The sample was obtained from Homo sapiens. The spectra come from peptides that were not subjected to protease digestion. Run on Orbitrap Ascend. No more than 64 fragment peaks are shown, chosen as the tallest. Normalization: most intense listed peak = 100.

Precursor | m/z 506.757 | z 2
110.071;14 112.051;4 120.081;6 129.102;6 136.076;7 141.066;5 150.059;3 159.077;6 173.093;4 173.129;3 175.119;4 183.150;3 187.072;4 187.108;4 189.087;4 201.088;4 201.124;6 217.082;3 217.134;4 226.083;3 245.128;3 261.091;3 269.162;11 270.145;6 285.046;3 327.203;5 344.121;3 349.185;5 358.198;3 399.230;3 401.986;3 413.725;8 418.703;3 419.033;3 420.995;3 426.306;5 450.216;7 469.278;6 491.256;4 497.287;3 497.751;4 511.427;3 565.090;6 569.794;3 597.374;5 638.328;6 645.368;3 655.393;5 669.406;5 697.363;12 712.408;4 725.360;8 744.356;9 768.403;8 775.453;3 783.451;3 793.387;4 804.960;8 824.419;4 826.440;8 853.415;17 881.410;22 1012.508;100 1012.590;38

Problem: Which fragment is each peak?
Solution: 269.16 -> y2 +HL, 469.28 -> y4 +SL, 597.37 -> y5 +K, 712.41 -> y6 +D, 826.44 -> y7 +N, 413.73 -> y7(2+), 187.07 -> b2 +GE, 744.36 -> b7, 881.41 -> b8 +H, 159.08 -> a2, 853.42 -> a8, 497.75 -> precursor-18(2+), 1012.51 -> precursor, 110.07 -> Imm-H

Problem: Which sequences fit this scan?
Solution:
1. GENDKSLHL (0.99)

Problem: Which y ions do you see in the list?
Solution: y2, y4, y5, y6 and y7.

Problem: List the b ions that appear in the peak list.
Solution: b2, b7 and b8.